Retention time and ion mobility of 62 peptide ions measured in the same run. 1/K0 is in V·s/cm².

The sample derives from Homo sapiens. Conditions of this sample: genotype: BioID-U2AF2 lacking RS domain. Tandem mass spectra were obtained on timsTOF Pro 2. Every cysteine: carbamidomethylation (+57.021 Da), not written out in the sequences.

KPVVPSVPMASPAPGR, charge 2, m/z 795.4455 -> 1/K0 1.059, RT 54.7 min
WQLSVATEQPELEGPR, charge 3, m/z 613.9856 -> 1/K0 0.876, RT 73.4 min
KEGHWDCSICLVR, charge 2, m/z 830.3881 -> 1/K0 1.071, RT 50.1 min
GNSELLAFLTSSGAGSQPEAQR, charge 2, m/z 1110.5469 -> 1/K0 1.236, RT 83.9 min
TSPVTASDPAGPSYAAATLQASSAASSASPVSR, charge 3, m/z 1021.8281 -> 1/K0 1.239, RT 70.9 min
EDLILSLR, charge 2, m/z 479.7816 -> 1/K0 0.860, RT 70.3 min
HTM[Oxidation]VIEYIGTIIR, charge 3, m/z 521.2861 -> 1/K0 0.844, RT 74.5 min
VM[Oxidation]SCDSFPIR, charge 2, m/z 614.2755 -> 1/K0 0.931, RT 50.2 min
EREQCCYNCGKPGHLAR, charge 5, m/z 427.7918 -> 1/K0 0.771, RT 14.1 min
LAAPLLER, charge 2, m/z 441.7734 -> 1/K0 0.832, RT 56.4 min
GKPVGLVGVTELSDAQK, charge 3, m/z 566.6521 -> 1/K0 0.828, RT 58.0 min
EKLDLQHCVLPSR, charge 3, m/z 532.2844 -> 1/K0 0.870, RT 50.1 min
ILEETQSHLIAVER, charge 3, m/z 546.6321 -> 1/K0 0.858, RT 56.3 min
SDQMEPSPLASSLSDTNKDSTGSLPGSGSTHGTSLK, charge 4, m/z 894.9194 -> 1/K0 1.125, RT 61.1 min
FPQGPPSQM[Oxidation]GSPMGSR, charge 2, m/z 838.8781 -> 1/K0 1.069, RT 46.8 min
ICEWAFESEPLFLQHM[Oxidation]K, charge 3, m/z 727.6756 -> 1/K0 1.006, RT 81.8 min
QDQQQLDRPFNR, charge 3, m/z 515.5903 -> 1/K0 0.838, RT 35.9 min
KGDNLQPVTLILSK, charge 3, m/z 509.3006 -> 1/K0 0.838, RT 67.9 min
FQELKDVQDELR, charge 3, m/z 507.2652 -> 1/K0 0.871, RT 58.3 min
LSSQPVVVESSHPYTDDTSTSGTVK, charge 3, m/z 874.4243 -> 1/K0 1.009, RT 51.6 min
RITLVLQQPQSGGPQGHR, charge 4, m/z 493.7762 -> 1/K0 0.826, RT 44.8 min
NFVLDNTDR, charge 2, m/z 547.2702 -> 1/K0 0.903, RT 48.6 min
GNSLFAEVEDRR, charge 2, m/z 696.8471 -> 1/K0 1.043, RT 54.8 min
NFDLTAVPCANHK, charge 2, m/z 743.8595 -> 1/K0 1.048, RT 55.2 min
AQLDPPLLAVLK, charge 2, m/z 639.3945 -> 1/K0 0.975, RT 87.9 min
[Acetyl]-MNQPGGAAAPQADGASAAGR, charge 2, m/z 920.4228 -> 1/K0 1.156, RT 48.3 min
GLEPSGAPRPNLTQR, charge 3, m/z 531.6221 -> 1/K0 0.885, RT 44.0 min
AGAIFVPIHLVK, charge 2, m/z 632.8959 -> 1/K0 1.018, RT 72.4 min
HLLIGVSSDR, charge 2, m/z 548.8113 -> 1/K0 0.935, RT 43.4 min
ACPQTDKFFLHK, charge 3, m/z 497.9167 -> 1/K0 0.777, RT 41.2 min
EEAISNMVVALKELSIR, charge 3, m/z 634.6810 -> 1/K0 0.919, RT 91.3 min
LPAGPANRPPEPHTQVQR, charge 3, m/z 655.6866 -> 1/K0 0.898, RT 34.5 min
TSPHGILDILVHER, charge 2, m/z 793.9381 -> 1/K0 1.112, RT 70.6 min
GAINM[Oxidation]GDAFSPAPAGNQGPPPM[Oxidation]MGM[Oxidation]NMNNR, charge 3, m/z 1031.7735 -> 1/K0 1.036, RT 60.0 min
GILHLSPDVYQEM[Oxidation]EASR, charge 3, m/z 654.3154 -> 1/K0 0.884, RT 61.4 min
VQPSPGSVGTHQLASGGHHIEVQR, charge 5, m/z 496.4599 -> 1/K0 0.875, RT 39.3 min
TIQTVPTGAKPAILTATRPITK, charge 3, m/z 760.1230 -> 1/K0 1.052, RT 59.0 min
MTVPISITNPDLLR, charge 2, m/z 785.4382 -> 1/K0 1.074, RT 84.9 min
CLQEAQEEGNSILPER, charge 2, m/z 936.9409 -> 1/K0 1.144, RT 57.2 min
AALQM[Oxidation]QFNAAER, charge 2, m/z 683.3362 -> 1/K0 0.988, RT 43.6 min
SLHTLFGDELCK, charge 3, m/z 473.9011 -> 1/K0 0.810, RT 61.4 min
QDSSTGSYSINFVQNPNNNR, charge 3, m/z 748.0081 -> 1/K0 0.978, RT 60.3 min
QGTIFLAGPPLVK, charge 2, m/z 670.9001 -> 1/K0 0.990, RT 78.1 min
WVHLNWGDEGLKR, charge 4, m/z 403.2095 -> 1/K0 0.779, RT 59.5 min
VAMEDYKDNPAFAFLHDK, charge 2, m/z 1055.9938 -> 1/K0 1.254, RT 73.1 min
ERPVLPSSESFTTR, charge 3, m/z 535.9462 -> 1/K0 0.837, RT 51.6 min
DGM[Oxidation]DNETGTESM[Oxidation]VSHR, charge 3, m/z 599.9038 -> 1/K0 0.895, RT 27.6 min
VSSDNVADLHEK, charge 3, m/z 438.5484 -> 1/K0 0.773, RT 31.7 min
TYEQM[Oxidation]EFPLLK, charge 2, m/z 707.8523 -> 1/K0 1.014, RT 68.4 min
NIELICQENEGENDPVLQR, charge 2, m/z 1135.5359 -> 1/K0 1.233, RT 68.8 min
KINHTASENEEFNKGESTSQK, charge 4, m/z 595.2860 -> 1/K0 0.875, RT 14.0 min
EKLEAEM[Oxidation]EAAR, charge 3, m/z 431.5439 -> 1/K0 0.779, RT 28.5 min
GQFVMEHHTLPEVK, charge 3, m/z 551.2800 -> 1/K0 0.911, RT 48.3 min
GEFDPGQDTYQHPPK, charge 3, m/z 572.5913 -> 1/K0 0.849, RT 41.4 min
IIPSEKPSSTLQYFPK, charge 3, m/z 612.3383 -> 1/K0 0.916, RT 60.8 min
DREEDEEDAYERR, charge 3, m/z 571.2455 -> 1/K0 0.861, RT 26.7 min
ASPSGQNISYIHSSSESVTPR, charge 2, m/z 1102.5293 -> 1/K0 1.206, RT 46.2 min
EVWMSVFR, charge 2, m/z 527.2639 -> 1/K0 0.845, RT 75.3 min
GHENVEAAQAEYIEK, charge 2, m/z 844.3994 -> 1/K0 1.093, RT 38.9 min
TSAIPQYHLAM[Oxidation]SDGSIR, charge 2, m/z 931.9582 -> 1/K0 1.157, RT 54.5 min
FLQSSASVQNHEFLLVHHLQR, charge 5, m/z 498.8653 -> 1/K0 0.829, RT 58.8 min
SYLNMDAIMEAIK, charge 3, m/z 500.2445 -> 1/K0 0.806, RT 93.2 min